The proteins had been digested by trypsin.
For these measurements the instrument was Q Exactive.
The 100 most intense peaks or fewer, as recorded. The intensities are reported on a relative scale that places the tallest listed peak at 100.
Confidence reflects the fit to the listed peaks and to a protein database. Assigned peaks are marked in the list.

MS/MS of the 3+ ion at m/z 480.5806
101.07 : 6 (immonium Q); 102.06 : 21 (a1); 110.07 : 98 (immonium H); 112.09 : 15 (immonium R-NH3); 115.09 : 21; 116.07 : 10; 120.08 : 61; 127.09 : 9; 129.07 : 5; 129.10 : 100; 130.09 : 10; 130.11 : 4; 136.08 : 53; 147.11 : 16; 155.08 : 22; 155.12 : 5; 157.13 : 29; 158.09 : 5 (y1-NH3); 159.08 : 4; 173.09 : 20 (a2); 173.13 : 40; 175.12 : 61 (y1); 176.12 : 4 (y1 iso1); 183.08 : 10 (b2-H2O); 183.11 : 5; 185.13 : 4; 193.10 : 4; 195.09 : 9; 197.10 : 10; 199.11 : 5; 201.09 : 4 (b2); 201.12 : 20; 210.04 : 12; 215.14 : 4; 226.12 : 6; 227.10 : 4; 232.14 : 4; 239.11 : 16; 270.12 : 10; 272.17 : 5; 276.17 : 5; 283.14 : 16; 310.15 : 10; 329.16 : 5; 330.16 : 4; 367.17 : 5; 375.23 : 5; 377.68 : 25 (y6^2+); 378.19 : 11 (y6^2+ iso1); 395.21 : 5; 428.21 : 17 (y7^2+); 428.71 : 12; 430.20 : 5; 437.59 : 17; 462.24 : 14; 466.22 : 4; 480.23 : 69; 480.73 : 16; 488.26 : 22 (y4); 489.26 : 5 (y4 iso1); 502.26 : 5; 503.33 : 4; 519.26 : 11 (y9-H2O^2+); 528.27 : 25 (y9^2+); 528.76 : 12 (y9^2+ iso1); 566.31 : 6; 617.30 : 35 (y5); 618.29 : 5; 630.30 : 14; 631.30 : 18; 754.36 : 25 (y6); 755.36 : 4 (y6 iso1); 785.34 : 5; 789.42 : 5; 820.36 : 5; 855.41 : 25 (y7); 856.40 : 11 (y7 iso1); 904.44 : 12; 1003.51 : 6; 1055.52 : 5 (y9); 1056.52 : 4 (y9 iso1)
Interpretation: EAAISLTHENAQR (near certain, 99%)
Modified residues: none
Monoisotopic mass: 1438.7165 Da
Bonds covered: 7 of 12
Measured neutral mass: 1438.720 Da
Order not shown by the fragments: E1-A2, A3-I4, S5-L6, N10-Q12
Probable co-eluting peptide: FYKVDGNDKVTR/3 at m/z 481.26, with y2 (276.17), y3 (375.23), y4 (503.33), y7 (789.42), y8 (904.44)